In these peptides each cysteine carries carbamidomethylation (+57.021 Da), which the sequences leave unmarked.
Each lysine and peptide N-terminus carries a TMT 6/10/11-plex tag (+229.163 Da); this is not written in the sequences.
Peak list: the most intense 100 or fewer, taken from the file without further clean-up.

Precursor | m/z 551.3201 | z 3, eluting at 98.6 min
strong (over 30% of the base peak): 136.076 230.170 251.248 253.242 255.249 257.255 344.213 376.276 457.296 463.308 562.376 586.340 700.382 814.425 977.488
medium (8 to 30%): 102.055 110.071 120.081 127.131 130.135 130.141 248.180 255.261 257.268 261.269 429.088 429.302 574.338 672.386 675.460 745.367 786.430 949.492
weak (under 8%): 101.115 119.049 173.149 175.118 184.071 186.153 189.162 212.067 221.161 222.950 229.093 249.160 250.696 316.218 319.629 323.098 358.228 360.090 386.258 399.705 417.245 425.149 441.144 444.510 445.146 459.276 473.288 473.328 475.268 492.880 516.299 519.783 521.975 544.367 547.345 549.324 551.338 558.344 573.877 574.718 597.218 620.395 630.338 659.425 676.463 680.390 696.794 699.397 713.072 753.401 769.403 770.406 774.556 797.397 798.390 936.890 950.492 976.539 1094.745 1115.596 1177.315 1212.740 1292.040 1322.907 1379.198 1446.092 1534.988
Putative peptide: NIENNYIVSK (prob. 99%)
Modifications: only the fixed ones | Elemental formula: C68[13C]8H124N16[15N]2O22 | Error: +2.3 ppm | Intensity explained: 62% | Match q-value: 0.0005 | Measured neutral mass: 1650.938 Da | Order taken from the database: none
Interpreted peaks: 376.28 y1, 463.31 y2, 562.38 y3, 675.46 y4, 344.21 b1, 457.30 b2, 586.34 b3, 700.38 b4, 814.43 b5, 977.49 b6, 544.37 y3-H2O, 797.40 b5-NH3, 316.22 a1, 429.30 a2, 558.34 a3, 672.39 a4, 786.43 a5, 949.49 a6, 229.09 internal-NN, 102.06 imm(E), 136.08 imm(Y), 230.17 cleaved tag, 127.13 reporter ion, 130.14 reporter ion, 130.14 reporter ion, 676.46 y4 M+1, 950.49 a6 M+1

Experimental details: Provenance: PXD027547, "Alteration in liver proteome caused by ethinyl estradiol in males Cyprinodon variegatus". Sample species: Cyprinodon variegatus. Experimental condition: run type: fraction series; material: liver; sex: male; TMT mix: 5 ethinyl estradiol 100 ng/L pools and 5 solvent control (DMSO) pools; time: 7 days exposure. Proteins were cut into peptides with trypsin. Analysis was carried out on LTQ Orbitrap Elite.